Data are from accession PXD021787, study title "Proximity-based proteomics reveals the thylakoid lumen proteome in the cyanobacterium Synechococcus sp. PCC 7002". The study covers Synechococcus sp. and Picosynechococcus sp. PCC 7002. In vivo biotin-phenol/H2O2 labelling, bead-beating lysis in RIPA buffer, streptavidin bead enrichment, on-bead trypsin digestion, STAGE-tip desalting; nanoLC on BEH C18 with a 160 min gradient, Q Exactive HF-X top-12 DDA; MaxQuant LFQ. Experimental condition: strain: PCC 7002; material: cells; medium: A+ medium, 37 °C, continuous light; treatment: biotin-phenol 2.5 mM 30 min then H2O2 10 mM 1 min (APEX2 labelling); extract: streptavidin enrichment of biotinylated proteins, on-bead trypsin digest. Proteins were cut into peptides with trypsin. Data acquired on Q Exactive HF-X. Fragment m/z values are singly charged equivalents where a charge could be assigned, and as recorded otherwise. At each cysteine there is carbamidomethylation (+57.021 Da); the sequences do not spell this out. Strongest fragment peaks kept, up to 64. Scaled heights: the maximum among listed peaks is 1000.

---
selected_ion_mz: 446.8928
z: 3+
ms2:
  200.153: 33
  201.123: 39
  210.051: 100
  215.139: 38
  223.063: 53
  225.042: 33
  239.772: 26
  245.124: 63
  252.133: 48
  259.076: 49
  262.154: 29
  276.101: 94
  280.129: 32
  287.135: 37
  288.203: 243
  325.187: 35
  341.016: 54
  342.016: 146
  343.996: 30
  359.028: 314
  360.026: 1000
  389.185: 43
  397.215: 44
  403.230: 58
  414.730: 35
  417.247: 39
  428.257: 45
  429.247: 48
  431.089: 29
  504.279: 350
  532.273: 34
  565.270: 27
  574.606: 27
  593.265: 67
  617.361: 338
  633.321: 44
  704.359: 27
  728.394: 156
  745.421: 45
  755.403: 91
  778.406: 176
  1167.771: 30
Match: YSRGEITEVER (confidence 0.90)
Elemental formula: C56H91N17O21
Explained intensity: 10%
Bond coverage: 4 of 10
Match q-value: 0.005
Matched peaks:
287.14 y2-NH3
403.23 y3
532.27 y4
565.27 a5
593.27 b5
633.32 y5
728.39 y6-H2O